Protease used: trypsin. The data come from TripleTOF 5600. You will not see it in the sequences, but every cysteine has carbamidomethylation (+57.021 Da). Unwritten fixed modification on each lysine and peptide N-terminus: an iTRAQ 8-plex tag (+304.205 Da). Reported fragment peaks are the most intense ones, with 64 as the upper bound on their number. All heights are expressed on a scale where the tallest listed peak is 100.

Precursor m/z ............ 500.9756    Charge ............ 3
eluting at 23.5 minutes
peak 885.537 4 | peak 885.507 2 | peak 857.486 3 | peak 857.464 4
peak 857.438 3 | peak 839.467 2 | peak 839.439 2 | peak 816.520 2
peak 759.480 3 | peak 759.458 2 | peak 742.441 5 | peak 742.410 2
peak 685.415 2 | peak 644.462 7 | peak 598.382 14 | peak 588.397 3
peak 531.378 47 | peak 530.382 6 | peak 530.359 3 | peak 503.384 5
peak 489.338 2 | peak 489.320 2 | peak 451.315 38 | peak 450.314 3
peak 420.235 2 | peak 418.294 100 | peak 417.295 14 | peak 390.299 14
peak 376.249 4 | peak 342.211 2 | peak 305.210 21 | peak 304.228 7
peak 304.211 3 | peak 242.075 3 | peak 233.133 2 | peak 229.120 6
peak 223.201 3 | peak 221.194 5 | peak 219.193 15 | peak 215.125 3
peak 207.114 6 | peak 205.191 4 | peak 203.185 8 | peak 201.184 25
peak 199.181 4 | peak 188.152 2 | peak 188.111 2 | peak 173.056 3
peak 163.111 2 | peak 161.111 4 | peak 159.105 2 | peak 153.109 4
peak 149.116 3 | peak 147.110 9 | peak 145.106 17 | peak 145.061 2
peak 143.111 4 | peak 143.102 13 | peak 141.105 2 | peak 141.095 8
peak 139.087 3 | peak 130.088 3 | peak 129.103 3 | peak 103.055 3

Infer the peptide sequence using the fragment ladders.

Precursor at m/z 500.9756 and 3+, hence neutral mass 1499.905 Da.

y series (read from the C-terminus; start 19.018, water plus a proton):
y1 451.315: +432.297 = K(+304.21)
y2 598.382: +147.067 = F
y3 685.415: +87.033 = S
y4 742.441: +57.026 = G
y5 857.464: +115.023 = D
How far from the last y ion to MH+? 643.45 = residues left unassigned

From a start of one proton (1.007), the b ions read from the N-terminal end:
b1 418.294: +417.287 = L/I with the terminal +304.21
b2 531.378: +113.084 = L/I
b3 644.462: +113.084 = L/I
b4 759.480: +115.018 = D

The spectrum matches IIIDGSFK, whose calculated mass is 1499.917 Da. The ladders do not distinguish L from I.

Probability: 99%
Fragment matches: int GS at 145.061, int DG at 173.056, whole tag at 305.210, a1 at 390.299, b1 at 418.294, y1 at 451.315, a2 at 503.384, b2 at 531.378, y2 at 598.382, b3 at 644.462, y3 at 685.415, y4 at 742.441, b4 at 759.480, y5 at 857.464, b6-H2O at 885.537